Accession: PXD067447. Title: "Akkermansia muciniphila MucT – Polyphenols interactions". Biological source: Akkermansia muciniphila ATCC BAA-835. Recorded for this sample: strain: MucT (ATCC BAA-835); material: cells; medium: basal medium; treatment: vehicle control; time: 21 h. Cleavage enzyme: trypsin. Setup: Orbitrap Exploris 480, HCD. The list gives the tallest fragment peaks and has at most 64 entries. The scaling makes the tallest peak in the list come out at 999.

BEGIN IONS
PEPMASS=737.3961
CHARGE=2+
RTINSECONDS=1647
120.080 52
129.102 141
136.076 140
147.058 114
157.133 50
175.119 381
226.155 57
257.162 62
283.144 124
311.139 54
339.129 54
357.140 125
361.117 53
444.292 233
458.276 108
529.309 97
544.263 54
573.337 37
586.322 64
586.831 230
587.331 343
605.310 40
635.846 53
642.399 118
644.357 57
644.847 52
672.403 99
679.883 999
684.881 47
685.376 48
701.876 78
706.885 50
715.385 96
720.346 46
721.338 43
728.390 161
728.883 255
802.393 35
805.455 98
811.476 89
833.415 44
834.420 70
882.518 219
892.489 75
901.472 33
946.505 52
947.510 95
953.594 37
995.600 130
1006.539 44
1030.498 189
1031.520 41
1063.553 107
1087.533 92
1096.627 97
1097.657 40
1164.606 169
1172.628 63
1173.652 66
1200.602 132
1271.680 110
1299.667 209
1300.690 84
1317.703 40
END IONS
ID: DAC[Propionamide]TIARVEGIVR, probability 90%
Modifications: propionamide on C3
Elemental formula: C61H108N20O20S
Calculated mass: 1472.7769 Da
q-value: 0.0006
Fragment ions: 175.119: y1, 257.162: y2-NH3, 361.117: b3, 444.292: y4, 544.263: b10 2+, 573.337: y5, 635.846: y11-NH3 2+, 644.357: y11 2+, 672.403: y6, 679.883: y12 2+, 728.390: precursor-H2O 2+, 728.883: precursor-NH3 2+, 802.393: b7, 811.476: y7-NH3, 882.518: y8-NH3, 995.600: y9-NH3, 1030.498: b9, 1200.602: b11, 1271.680: a12, 1299.667: b12